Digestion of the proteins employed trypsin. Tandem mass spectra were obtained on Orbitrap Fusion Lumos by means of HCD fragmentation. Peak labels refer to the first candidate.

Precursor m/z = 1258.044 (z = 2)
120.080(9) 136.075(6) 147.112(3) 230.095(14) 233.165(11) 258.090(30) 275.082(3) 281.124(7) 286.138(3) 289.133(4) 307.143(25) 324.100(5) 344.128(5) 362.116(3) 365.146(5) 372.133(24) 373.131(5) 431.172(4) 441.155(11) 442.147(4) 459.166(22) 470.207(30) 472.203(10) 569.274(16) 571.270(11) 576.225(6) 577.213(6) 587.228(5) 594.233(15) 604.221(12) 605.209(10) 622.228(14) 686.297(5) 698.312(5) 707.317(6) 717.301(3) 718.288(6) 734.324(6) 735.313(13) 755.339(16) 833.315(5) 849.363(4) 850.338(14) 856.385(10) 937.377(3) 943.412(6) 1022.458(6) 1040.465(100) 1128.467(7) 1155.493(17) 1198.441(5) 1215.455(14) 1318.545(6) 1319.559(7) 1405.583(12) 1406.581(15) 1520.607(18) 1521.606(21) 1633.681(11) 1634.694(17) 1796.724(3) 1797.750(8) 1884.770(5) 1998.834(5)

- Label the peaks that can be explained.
  147.112: y1 +K
307.143: y2 +C(+57.02)
470.207: y3 +Y
569.274: y4 +V
698.312: y5 +E
755.339: y6 +G
856.385: y7 +T
943.412: y8 +S
1040.465: y9 +P
1155.493: y10 +D
1318.545: y11 +Y
1405.583: y12 +S
1520.607: y13 +D
1633.681: y14 +I
1796.724: y15 +Y
289.133: y2-H2O
1022.458: y9-H2O
233.165: a2
230.095: internal PC(+57.02)-CO
258.090: internal PC(+57.02)
275.082: internal C(+57.02)N
286.138: internal PST
324.100: internal YC(+57.02)
365.146: internal NSY
372.133: internal PC(+57.02)N
459.166: internal PC(+57.02)NS
472.203: internal PSTGE
571.270: internal PSTGEV
622.228: internal PC(+57.02)NSY
735.313: internal PC(+57.02)NSYI
120.080: immonium F
136.075: immonium Y
1319.559: y11 isotope
1406.581: y12 isotope
1521.606: y13 isotope
1634.694: y14 isotope

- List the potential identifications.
  FLPC(+57.02)NSYIDSYDPSTGEVYC(+57.02)K
Est. probability: 0.99
Close rivals: none

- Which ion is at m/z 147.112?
  The peak at m/z 147.112 is the ion y1, which here means the last residue (K), charge 1+.

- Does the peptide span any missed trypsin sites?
  None present.

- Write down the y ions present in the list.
  y1, y2, y3, y4, y5, y6, y7, y8, y9, y10, y11, y12, y13, y14 and y15.

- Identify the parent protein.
  2-aminomuconic semialdehyde dehydrogenase (Aldh8a1, Q8BH00), residues 18 to 38.